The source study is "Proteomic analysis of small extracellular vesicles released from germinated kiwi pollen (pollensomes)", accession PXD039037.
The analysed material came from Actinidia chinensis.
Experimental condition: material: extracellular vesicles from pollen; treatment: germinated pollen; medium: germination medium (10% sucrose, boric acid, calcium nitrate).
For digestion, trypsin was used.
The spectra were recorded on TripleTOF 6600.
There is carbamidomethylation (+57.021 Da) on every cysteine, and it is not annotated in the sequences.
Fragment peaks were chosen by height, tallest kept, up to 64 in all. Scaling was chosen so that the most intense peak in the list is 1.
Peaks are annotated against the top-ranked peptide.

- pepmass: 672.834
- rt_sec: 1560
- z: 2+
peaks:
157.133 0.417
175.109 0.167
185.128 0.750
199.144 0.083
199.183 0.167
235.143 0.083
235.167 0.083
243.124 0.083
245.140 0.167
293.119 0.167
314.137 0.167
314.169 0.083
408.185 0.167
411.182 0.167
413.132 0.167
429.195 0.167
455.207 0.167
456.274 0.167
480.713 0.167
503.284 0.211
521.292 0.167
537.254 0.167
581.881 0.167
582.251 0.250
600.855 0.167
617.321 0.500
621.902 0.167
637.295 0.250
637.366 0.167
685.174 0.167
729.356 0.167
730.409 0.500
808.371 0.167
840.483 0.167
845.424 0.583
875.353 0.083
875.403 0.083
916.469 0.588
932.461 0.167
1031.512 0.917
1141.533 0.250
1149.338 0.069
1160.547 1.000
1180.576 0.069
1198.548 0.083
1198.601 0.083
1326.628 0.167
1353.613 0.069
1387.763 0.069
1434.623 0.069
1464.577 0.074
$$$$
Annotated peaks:
  503.284 y5
  617.321 y7
  730.409 y8
  845.424 y9
  916.469 y10
  1031.512 y11
  1160.547 y12
  185.128 b2
  314.169 b3
  429.195 b4
  1141.533 b12
  1198.548 b13
  411.182 b4-H2O
  157.133 a2
Proposed sequence: ALEDADLGGEGIGK
Certainty: 0.99
Chemical formula: C56H93N15O23
Share of listed intensity explained: 55%
Bonds covered: 9 of 13
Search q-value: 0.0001
Source protein: 3-oxoacyl-[acyl-carrier-protein] synthase (CEY00_Acc25203, A0A2R6PY47)
Protein's organism: Actinidia chinensis
Stretches of unproven order: A1-L2, E10-I12